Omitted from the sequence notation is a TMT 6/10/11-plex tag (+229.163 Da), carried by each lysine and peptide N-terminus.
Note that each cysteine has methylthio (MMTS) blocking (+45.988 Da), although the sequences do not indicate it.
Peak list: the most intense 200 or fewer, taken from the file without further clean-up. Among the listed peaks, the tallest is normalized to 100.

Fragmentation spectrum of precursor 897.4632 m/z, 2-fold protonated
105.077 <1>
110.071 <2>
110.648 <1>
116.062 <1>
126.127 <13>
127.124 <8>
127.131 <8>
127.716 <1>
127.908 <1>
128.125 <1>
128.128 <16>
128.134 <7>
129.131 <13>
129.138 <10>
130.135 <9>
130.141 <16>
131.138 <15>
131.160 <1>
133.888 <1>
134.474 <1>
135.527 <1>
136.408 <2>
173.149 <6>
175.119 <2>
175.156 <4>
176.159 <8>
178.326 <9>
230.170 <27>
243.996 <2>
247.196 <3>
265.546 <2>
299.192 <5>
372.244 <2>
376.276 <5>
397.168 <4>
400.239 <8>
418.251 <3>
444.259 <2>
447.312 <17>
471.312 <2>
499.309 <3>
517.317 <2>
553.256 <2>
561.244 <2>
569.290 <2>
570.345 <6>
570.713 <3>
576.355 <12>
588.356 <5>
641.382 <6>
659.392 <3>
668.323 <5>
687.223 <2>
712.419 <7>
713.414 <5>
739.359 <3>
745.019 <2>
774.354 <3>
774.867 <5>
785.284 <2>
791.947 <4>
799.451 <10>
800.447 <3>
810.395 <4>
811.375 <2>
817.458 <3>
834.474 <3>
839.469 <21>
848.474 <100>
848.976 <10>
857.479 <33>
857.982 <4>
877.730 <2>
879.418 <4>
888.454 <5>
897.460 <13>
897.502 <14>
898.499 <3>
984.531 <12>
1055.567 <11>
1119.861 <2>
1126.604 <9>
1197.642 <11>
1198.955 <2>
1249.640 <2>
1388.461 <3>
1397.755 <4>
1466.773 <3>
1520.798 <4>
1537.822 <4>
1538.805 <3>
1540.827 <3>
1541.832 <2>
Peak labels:
110.071 imm H
126.127 reporter ion
127.124 reporter ion
127.131 reporter ion
128.125 reporter ion
128.128 reporter ion
128.134 reporter ion
129.131 reporter ion
129.138 reporter ion
130.135 reporter ion
130.141 reporter ion
131.138 reporter ion
230.170 cleaved tag
376.276 y1
397.168 b1
400.239 b2-H3PO4
447.312 y2
499.309 b3-H3PO4
569.290 a3
570.345 b4-H3PO4
576.355 y3
641.382 b5-H3PO4
668.323 b4
712.419 b6-H3PO4
739.359 b5
799.451 b7-H3PO4
800.447 b7-H3PO4 isotope
810.395 b6
848.474 p-H3PO4++
848.976 p-H3PO4++ isotope
879.418 b7-H2O
888.454 p-H2O++
897.460 p++
984.531 y7
1055.567 y8
1126.604 y9
1197.642 y10
1249.640 b11-H3PO4
1397.755 y12
Potential peptides:
#1 S[Phospho]TVAAASPSHEAK, probability 0.99
Modifications: phosphorylation on S1
Calculated mass: 1792.9126 Da
Share of listed intensity explained: 66%
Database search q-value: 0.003

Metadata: Sample source (organism): Mus musculus. The sample: strain: C57BL/6J; material: quadriceps muscle; extract: TiO2 phosphopeptide enrichment (acetyl-lysine flow-through); sex: male; mixed groups: young, aged, aged + Corylin, pooled reference. Proteolysis was carried out with trypsin. MS instrument: Orbitrap Fusion Lumos.